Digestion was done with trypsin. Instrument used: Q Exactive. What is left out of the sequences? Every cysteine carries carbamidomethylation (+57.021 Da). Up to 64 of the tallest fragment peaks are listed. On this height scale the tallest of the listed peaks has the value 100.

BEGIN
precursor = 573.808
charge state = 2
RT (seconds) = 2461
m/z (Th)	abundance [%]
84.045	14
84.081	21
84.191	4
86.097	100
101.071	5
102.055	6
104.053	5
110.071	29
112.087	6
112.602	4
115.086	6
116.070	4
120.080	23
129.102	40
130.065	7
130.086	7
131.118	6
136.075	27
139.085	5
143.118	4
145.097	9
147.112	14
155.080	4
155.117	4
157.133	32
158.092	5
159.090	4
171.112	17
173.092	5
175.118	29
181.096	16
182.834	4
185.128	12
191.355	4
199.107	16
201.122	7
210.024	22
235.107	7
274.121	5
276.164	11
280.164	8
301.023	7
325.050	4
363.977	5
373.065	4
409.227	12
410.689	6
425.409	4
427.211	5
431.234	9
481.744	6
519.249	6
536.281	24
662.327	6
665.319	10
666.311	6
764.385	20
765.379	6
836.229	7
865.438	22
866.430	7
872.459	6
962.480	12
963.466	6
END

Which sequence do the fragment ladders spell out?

With a charge of 2+, the precursor at m/z 573.808 amounts to 1145.601 Da as a neutral molecule.

The y ions, taken from the C-terminus, build up from water plus a proton (19.018):
y1 175.118: +156.100 = R
y2 276.164: +101.046 = T
y4 536.281: +260.117 = a mass that would fit L/I + M(+15.99), or P + Y
y5 665.319: +129.038 = E
y6 764.385: +99.066 = V
y7 865.438: +101.053 = T
y8 962.480: +97.042 = P
From the last y ion to the whole peptide (MH+): 184.13 = a mass that would fit A + L/I

Sequence with mass gaps: [gap 184.13]PTVE[gap 260.117]TR.

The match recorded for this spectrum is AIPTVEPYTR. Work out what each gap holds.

184.13: AI, 184.121 by calculation
260.117: PY, 260.116 by calculation
The peptide's calculated mass is 1145.608 Da.

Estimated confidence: near certain
Labelled peaks: E-18 immonium at 84.045, L/I immonium at 86.097, E immonium at 102.055, R-17 immonium at 112.087, Y immonium at 136.075, a2 at 157.133, y1-17 at 158.092, int. PT-28 at 171.112, y1 at 175.118, int. PT-18 at 181.096, b2 at 185.128, int. PT at 199.107, int. TV at 201.122, y2 at 276.164, int. PTVE at 427.211, y8^2 at 481.744, y4-17 at 519.249, y4 at 536.281, y5 at 665.319, y6 at 764.385, y7 at 865.438, y8 at 962.480